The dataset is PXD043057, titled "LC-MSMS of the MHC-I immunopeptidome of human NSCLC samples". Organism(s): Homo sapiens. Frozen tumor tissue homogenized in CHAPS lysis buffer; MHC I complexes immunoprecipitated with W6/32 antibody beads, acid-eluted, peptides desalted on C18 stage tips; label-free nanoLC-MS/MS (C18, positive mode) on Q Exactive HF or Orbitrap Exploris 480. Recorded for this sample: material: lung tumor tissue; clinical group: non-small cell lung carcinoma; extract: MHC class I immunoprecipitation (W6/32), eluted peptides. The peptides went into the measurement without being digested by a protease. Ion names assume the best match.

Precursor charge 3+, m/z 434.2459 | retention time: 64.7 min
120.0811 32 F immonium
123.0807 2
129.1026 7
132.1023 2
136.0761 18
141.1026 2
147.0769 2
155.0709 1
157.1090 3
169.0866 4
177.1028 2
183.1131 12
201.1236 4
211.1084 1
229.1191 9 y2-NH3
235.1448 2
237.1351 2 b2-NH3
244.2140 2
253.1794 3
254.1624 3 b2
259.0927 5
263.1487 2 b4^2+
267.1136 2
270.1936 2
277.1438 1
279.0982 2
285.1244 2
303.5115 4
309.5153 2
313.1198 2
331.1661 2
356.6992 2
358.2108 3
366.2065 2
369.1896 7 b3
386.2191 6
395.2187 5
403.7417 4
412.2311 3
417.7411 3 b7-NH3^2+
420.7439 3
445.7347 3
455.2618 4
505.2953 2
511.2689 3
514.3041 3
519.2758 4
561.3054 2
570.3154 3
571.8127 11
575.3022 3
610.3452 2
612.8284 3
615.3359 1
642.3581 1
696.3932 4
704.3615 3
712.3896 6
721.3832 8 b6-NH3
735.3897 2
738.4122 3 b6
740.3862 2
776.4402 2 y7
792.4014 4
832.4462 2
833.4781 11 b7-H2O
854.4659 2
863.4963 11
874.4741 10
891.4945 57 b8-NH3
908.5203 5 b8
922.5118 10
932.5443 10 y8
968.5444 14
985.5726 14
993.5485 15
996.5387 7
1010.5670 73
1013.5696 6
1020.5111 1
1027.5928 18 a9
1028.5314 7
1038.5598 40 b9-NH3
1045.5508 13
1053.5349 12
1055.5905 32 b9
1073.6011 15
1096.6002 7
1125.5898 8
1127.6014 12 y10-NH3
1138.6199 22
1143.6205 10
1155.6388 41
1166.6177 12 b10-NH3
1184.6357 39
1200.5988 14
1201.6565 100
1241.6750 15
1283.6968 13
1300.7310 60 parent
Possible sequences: {"RPDRGRLGFQV": "99%"}
PTMs: none; Mass error: -0.1 ppm; Matched intensity: 33%; Bond coverage: 6 of 10; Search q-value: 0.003; From protein: Transgelin (TAGLN, Q01995); Protein positions: 44-54; Organism: Homo sapiens; Observed mass: 1299.716 Da